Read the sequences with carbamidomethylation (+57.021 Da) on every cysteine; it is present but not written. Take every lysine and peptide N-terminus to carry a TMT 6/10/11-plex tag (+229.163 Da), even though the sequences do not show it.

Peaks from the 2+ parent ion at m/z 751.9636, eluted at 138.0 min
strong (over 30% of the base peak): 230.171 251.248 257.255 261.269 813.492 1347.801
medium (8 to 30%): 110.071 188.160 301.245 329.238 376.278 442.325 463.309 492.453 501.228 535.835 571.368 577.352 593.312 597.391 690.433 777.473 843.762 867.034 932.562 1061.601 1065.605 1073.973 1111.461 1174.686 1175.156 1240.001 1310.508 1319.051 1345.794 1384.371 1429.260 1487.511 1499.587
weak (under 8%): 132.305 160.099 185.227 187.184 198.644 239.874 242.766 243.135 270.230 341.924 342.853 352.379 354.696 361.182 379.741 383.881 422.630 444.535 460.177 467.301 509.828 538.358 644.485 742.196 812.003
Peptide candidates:
  VIELEINSK: 99%
Chemical formula: C62[13C]8H121N13[15N]2O20 | Share of listed intensity explained: 30% | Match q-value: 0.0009 | From protein: Adenylate/nucleoside-diphosphate kinase (MGAL_10B006334, A0A8B6FU46) | Residues: 981-989 | Protein's organism: Mytilus galloprovincialis | Neutral mass: 1501.913 Da | Order not fixed by the main ion series: L4-E5
Assigned peaks: 230.171: cleaved tag, 301.245: a1, 329.238: b1, 376.278: y1, 442.325: b2, 463.309: y2, 571.368: b3, 577.352: y3, 690.433: y4, 813.492: b5, 932.562: y6, 1061.601: y7, 1174.686: y8

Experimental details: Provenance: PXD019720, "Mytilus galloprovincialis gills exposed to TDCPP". The sample was prepared from Mytilus galloprovincialis. The digestion used trypsin. What were the spectra measured on? LTQ Orbitrap Elite.